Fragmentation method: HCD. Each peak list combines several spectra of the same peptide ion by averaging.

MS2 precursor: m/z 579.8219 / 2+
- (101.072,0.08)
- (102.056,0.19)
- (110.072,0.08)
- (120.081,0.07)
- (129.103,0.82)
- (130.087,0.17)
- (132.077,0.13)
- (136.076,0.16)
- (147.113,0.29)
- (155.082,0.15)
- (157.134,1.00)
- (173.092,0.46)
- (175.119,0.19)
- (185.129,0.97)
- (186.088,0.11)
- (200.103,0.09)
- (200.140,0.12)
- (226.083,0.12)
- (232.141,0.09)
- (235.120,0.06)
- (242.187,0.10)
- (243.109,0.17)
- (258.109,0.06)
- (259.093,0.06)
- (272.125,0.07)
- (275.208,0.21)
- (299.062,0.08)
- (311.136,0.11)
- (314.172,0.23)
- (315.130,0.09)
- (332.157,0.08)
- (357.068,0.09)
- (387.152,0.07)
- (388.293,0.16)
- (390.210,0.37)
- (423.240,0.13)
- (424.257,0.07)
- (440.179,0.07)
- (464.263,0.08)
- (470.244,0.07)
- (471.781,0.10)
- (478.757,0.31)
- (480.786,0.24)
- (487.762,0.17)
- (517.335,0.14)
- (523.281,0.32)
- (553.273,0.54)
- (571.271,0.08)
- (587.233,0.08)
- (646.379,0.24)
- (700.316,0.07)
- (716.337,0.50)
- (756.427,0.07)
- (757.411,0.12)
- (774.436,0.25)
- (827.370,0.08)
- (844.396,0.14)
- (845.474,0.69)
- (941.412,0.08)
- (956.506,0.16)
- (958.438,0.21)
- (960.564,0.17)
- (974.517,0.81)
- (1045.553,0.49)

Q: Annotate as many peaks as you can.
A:
- 147.113: y1 +K
- 275.208: y2 +K
- 388.293: y3 +L
- 517.335: y4 +E
- 646.379: y5 +E
- 774.436: y6 +Q
- 845.474: y7 +A
- 423.240: y7²⁺
- 974.517: y8 +E
- 487.762: y8²⁺
- 1045.553: y9 +A
- 523.281: y9²⁺
- 185.129: b2 +LA
- 314.172: b3 +E
- 129.103: y1-H2O
- 130.087: y1-NH3
- 756.427: y6-H2O
- 757.411: y6-NH3
- 956.506: y8-H2O
- 478.757: y8-H2O²⁺
- 157.134: a2
- 200.103: internal AQ
- 242.187: internal LK
- 258.109: internal QE
- 259.093: internal EE
- 272.125: internal AEA
- 387.152: internal QEE
- 101.072: Q immonium
- 102.056: E immonium

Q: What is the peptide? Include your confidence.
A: LAEAQEELKK
How sure: confident, 99%
Close rivals: nothing close

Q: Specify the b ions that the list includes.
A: b2 and b3.

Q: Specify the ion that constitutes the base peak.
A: The peak at m/z 157.134 is assigned to a2, which represents the first 2 residues (LA), charge 1+, minus CO.

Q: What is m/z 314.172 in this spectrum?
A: The ion at m/z 314.172 is b3, corresponding to the first 3 residues (LAE), charge 1+.

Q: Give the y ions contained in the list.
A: y1, y2, y3, y4, y5, y6, y7, y8 and y9.